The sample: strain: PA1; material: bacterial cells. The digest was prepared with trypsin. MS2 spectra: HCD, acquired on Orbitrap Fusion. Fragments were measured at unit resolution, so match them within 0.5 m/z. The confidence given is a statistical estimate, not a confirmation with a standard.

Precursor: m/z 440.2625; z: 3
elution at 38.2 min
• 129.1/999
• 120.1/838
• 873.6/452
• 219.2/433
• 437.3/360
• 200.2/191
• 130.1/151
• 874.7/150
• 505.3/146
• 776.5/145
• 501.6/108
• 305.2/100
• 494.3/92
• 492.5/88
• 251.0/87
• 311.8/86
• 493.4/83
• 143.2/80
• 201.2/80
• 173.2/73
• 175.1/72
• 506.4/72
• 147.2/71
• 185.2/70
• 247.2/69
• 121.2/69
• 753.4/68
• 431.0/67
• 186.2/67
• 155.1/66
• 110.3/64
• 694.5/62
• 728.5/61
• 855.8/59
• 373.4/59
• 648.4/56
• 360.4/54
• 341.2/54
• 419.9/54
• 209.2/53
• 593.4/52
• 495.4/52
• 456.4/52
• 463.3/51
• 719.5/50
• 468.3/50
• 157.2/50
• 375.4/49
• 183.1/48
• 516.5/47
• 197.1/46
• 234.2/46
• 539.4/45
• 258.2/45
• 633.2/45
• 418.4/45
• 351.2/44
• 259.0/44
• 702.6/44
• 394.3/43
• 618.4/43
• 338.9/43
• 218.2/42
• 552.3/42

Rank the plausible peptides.
#1 FVAKPGTLSISAK	99%

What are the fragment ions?
immonium F 120.1; y1-H2O 129.1; y1 147.2; y2-H2O 200.2; y2 218.2; a2 219.2; b2 247.2; y3 305.2; y7^2+ 360.4; y4 418.4; y9^2+ 437.3; y10-H2O^2+ 492.5; y10^2+ 501.6; y5 505.3; y6 618.4; y7 719.5; y8 776.5; y9 873.6; y9 isotope 874.7

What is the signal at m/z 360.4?
The signal at m/z 360.4 corresponds to y7^2+, namely the last 7 residues (TLSISAK), charge 2+.